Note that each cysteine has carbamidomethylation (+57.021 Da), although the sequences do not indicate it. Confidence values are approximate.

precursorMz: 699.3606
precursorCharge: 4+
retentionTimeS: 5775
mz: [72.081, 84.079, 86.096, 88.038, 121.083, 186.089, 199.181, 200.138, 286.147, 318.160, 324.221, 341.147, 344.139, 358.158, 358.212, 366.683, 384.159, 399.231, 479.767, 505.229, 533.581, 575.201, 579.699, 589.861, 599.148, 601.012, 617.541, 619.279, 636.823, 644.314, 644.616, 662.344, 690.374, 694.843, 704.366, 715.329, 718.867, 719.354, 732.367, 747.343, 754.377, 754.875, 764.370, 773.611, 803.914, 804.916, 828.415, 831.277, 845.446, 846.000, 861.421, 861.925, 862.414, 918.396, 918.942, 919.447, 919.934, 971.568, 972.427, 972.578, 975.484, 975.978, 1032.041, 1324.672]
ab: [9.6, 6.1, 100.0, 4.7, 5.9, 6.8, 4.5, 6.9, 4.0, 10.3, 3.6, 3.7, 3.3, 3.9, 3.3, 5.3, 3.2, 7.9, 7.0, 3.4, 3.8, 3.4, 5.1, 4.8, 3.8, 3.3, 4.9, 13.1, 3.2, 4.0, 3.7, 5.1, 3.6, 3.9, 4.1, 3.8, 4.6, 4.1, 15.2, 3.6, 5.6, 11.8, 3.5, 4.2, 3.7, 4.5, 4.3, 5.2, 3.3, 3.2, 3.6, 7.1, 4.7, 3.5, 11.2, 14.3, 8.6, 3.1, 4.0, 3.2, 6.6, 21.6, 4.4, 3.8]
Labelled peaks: 318.160: y5²⁺; 972.427: y8 +SYS; 718.867: y12²⁺; 754.377: y13²⁺ +A; 803.914: y14²⁺ +V; 861.421: y15²⁺ +D; 918.942: y16²⁺ +D; 975.484: y17²⁺ +L; 1032.041: y18²⁺ +L; 619.279: b5; 732.367: b6 +I; 366.683: b6²⁺; 845.446: b7 +L; 479.767: b8²⁺ +L; 341.147: b3-NH3; 715.329: b6-NH3; 828.415: b7-NH3; 704.366: a6; 694.843: precursor-H2O⁴⁺; 72.081: imm V; 86.096: imm L/I; 88.038: imm D; 861.925: y15²⁺ iso1; 919.447: y16²⁺ iso1
Proposed sequence: (carb)-AKDFNILLDDVAITHLSYSPEFSR (prob. 20%); or AK(carb)DFNILLDDVAITHLSYSPEFSR (prob. 10%)

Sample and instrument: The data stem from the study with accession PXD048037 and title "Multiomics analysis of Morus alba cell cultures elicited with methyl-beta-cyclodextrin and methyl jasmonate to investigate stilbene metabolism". The sample comes from Morus alba. Conditions of this sample: material: suspension culture cells; extract: total protein, phenol extraction, tryptic digest. Proteolysis: trypsin. These are CID spectra acquired on 6550 iFunnel Q-TOF LC/MS.